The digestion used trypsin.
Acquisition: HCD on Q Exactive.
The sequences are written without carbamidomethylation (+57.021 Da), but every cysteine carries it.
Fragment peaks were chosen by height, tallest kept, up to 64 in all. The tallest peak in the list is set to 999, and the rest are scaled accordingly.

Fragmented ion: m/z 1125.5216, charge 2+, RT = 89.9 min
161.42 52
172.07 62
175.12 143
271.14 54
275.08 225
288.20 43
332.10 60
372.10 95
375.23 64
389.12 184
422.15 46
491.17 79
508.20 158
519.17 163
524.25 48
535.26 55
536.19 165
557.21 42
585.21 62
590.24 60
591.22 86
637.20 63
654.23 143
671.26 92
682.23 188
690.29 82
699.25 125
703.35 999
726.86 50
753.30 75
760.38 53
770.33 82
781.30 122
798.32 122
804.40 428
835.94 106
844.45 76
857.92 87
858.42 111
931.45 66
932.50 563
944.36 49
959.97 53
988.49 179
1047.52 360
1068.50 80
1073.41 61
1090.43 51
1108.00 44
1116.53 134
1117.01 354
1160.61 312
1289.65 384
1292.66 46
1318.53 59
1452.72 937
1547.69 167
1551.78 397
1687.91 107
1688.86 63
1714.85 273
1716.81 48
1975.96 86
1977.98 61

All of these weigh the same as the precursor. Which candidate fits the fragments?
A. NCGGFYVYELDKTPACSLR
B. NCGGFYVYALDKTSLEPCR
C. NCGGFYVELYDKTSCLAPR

NCGGFYVYELDKTPACSLR, labeled A. Matching b and y ions: 29 for A, 18 for B and 23 for C.

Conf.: very high, 99%
Fragment annotation: y1 175.12, y2 288.20, y3 375.23, y4 535.26, y6 703.35, y7 804.40, y8 932.50, y9 1047.52, y10 1160.61, y11 1289.65, y12 1452.72, y12 2+ 726.86, y13 1551.78, y14 1714.85, y14 2+ 857.92, y15 2+ 931.45, y16 2+ 959.97, y17 1975.96, y17 2+ 988.49, y18 2+ 1068.50, b2 275.08, b3 332.10, b4 389.12, b5 536.19, b6 699.25, b7 798.32, b9 1090.43, b11 1318.53, b13 1547.69, b4-NH3 372.10, b5-NH3 519.17, b6-NH3 682.23, b7-NH3 781.30, b8-NH3 944.36, b9-NH3 1073.41, a5 508.20, a6 671.26, a7 770.33, precursor-H2O 2+ 1116.53, precursor-NH3 2+ 1117.01, internal-CGGF 422.15, y14 2+ 13C 858.42